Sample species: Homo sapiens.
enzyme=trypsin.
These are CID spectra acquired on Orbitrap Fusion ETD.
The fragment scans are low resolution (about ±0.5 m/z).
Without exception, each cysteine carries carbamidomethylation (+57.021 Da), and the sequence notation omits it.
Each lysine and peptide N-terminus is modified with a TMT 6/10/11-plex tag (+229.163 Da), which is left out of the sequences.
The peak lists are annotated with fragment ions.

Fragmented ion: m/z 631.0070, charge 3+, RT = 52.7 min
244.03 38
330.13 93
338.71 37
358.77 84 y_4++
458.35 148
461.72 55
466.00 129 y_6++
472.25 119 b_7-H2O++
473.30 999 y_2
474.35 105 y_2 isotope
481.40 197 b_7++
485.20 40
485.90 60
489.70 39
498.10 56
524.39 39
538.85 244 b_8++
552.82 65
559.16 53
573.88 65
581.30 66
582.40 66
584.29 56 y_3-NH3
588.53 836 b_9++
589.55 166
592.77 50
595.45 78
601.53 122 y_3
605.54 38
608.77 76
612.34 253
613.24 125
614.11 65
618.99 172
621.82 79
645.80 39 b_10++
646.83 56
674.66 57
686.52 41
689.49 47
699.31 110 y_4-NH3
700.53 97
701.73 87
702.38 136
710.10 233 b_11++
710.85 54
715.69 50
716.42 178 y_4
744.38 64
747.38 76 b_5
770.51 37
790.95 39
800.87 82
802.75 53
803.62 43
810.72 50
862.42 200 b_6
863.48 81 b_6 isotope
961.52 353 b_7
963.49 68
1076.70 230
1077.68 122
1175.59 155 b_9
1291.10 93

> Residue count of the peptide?
It has 13 residues.

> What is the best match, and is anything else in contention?
TSTDLDVDVDQPK
How sure: 0.99

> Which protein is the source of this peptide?
Latent-transforming growth factor beta-binding protein 1 (LTBP1, Q14766), residues 1331 to 1343.

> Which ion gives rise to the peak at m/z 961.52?
Assignment for m/z 961.52: b_7, i.e. the first 7 residues (TSTDLDV), charge 1+.

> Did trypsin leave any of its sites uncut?
None.